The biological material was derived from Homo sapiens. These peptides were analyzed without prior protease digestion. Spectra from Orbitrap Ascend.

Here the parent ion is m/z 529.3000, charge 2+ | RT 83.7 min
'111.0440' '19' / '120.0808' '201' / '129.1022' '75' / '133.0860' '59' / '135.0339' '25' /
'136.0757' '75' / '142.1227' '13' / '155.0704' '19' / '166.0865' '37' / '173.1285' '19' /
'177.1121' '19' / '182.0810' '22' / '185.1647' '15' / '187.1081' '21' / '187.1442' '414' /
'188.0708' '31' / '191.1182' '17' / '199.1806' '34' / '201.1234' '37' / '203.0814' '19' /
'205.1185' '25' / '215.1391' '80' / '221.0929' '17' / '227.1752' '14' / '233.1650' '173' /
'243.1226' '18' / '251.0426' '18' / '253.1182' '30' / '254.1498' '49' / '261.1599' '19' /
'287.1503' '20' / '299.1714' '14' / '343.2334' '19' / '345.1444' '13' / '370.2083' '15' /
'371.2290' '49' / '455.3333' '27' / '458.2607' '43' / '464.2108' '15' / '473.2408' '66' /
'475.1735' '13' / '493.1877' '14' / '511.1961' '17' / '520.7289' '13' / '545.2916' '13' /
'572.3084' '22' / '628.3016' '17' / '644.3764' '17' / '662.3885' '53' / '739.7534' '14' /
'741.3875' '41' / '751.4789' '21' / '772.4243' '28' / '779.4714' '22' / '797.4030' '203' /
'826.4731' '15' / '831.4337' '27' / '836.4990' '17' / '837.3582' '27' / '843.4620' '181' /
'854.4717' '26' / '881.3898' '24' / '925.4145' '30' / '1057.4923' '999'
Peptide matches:
* TIASLVKYY | 99%
Molecular formula: C51H80N10O14; Theoretical neutral mass: 1056.5855 Da; Precursor error: -0.1 ppm; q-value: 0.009; Protein match: REST corepressor 3 (RCOR3, Q9P2K3); Taxon: Homo sapiens; Precursor neutral mass: 1056.585 Da
Labelled peaks: y1 = 182.0810, y2 = 345.1444, y3 = 473.2408, y4 = 572.3084, y6 = 772.4243, y7 = 843.4620, b2 = 215.1391, a2 = 187.1442, internal ASLV = 371.2290, immonium Y = 136.0757